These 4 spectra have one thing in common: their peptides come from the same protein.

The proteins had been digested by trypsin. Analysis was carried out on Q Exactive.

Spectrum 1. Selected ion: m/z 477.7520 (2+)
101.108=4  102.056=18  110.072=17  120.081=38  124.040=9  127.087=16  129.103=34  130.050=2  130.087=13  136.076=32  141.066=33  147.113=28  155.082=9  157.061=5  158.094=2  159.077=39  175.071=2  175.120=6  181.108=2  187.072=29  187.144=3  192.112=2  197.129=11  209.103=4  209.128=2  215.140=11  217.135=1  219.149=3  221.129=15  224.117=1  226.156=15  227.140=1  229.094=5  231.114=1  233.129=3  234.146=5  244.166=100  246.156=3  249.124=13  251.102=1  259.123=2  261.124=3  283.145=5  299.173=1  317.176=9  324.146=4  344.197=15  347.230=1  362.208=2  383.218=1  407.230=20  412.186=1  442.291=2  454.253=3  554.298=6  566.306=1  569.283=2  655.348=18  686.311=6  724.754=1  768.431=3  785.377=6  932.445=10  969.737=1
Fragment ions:
* 101.11 = imm(K)
* 102.06 = imm(E)
* 120.08 = imm(F)
* 129.10 = y1-H2O
* 130.09 = y1-NH3
* 136.08 = imm(Y)
* 147.11 = y1
* 159.08 = a2
* 187.07 = b2
* 187.14 = internal-IT-CO
* 197.13 = internal-IT-H2O
* 215.14 = internal-IT
* 221.13 = internal-TF-CO
* 226.16 = y2-H2O
* 227.14 = y2-NH3
* 231.11 = internal-TF-H2O
* 233.13 = internal-YP-CO
* 244.17 = y2
* 249.12 = internal-TF
* 261.12 = internal-YP
* 344.20 = internal-ITF-H2O
* 362.21 = internal-ITF
* 407.23 = y3
* 412.19 = internal-TFY
* 554.30 = y4
* 655.35 = y5
* 768.43 = y6
Best match: GEITFYPK
Conf.: 0.99
Not ruled out: none in contention

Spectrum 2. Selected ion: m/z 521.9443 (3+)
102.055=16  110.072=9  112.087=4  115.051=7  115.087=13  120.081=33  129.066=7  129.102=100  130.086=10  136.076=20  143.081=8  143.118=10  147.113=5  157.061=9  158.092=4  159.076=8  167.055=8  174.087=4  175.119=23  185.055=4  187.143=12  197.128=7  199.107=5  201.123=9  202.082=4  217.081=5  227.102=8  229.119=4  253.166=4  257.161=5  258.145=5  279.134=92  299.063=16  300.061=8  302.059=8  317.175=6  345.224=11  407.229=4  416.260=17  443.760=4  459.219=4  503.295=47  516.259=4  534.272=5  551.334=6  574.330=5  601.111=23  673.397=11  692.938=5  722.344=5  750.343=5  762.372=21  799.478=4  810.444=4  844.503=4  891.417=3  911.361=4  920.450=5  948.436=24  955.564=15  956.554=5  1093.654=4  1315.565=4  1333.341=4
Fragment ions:
* 102.06 = a1
* 112.09 = imm(R-NH3)
* 120.08 = imm(F)
* 158.09 = y1-NH3
* 175.12 = y1
* 257.16 = y2-NH3
* 258.15 = internal-GLS
* 345.22 = y3
* 416.26 = y4
* 503.30 = y5
* 516.26 = prec-NH3^3
* 534.27 = b4
* 673.40 = y7
* 762.37 = b6
* 891.42 = b7
* 920.45 = a8
* 948.44 = b8
Best match: ERFTLDEGLSAAVR
Conf.: 0.99
Not ruled out: none in contention

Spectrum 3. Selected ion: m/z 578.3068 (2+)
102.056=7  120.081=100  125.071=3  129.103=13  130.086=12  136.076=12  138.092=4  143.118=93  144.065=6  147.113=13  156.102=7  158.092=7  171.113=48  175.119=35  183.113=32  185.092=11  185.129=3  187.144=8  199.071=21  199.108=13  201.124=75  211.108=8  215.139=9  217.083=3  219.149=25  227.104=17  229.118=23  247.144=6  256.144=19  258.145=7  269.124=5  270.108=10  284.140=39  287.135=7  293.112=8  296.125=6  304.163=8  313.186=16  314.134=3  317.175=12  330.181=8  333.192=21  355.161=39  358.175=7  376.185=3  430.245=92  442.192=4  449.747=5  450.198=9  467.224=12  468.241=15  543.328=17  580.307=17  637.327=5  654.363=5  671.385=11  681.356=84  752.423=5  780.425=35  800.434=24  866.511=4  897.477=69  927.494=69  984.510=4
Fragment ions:
* 102.06 = a1
* 120.08 = imm(F)
* 136.08 = imm(Y)
* 158.09 = y1-NH3
* 175.12 = y1
* 201.12 = a2
* 211.11 = b2-H2O
* 229.12 = b2
* 287.14 = y2-NH3
* 304.16 = y2
* 358.18 = b3-H2O
* 376.19 = b3
* 450.20 = y3-NH3
* 467.22 = y3
* 580.31 = y4
* 671.39 = b6-H2O
* 681.36 = y5
* 780.43 = y6
* 927.49 = y7
Best match: EVFVTLYER
Conf.: 0.99
Not ruled out: none in contention
Likely co-fragmented peptide: GLSPEQLPWK/2 at m/z 577.81, with y1 147.11, b2 171.11, b3 258.15, y2 333.19, y3 430.25, y4 543.33, y6 800.43, y7 897.48, y8 984.51

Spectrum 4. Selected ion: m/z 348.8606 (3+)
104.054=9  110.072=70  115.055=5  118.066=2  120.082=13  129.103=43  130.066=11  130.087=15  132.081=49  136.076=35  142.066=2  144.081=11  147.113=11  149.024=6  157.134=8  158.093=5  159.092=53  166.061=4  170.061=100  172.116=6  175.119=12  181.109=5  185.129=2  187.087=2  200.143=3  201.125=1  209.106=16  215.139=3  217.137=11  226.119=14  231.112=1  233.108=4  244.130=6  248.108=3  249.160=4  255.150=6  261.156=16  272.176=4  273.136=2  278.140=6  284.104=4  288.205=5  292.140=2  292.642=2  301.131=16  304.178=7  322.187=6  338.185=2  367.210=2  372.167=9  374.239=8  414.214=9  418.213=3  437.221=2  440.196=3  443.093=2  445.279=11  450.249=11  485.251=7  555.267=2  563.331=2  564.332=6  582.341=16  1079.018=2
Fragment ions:
* 110.07 = imm(H)
* 129.10 = y1-H2O
* 130.09 = y1-NH3
* 136.08 = imm(Y)
* 147.11 = y1
* 159.09 = imm(W)
* 244.13 = y2-NH3
* 261.16 = y2
* 272.18 = a2
* 322.19 = internal-HAL
* 372.17 = internal-YHA
* 374.24 = y3
* 414.21 = internal-IYH
* 445.28 = y4
* 485.25 = internal-IYHA
* 582.34 = y5
Best match: WIYHALNK
Conf.: 0.99
Not ruled out: none in contention

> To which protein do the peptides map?
Valine--tRNA ligase (valS, A0A0B7H1N8, Treponema phagedenis).

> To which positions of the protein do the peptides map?
ERFTLDEGLSAAVR (150-163), EVFVTLYER (164-172), GEITFYPK (392-399), WIYHALNK (622-629).

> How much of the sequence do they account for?
4%, that is 39 of 900 residues.